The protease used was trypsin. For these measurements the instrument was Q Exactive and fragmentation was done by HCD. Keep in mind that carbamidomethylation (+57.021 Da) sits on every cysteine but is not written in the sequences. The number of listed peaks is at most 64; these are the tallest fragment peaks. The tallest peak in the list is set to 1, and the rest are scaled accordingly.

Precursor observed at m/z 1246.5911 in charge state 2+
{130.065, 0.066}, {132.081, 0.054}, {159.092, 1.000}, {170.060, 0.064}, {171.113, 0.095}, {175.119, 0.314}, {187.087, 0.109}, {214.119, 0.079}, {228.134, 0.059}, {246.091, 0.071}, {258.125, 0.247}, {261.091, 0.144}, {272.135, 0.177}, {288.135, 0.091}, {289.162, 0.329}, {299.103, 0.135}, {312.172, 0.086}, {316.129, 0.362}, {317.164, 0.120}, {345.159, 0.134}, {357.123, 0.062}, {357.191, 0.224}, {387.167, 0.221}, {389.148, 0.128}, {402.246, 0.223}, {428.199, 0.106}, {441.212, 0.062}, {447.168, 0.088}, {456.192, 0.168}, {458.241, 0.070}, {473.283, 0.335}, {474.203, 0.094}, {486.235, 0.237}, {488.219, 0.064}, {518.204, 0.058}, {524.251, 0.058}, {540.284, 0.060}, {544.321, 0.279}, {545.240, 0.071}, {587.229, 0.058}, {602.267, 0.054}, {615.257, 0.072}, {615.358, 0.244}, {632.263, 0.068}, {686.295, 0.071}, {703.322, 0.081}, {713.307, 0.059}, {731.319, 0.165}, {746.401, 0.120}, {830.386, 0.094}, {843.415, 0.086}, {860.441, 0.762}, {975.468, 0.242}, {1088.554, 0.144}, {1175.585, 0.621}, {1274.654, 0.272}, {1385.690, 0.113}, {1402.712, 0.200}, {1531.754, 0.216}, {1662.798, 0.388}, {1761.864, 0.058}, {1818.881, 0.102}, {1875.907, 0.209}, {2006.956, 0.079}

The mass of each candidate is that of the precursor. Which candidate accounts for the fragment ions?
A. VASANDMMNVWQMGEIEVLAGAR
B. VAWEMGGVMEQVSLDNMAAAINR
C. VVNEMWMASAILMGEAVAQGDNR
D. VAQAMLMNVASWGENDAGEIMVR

B.

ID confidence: confident
What each peak is:
159.092  immonium W
171.113  b2
175.119  y1
214.119  int. GGV
228.134  int. QV
246.091  int. NM
258.125  int. AW
261.091  int. EM
272.135  y2-NH3
288.135  int. GVM
289.162  y2
316.129  int. WE
345.159  int. MGGV
357.191  b3
387.167  int. AWE
389.148  int. MEQ
402.246  y3
447.168  int. WEM
458.241  a4
473.283  y4
474.203  int. LDNM
486.235  b4
488.219  int. VMEQ
518.204  int. AWEM
544.321  y5
615.358  y6
703.322  a7
713.307  b7-H2O
731.319  b7
746.401  y7
830.386  b8
843.415  y8-NH3
860.441  y8
975.468  y9
1088.554  y10
1175.585  y11
1274.654  y12
1385.690  y13-NH3
1402.712  y13
1531.754  y14
1662.798  y15
1761.864  y16
1818.881  y17
1875.907  y18
2006.956  y19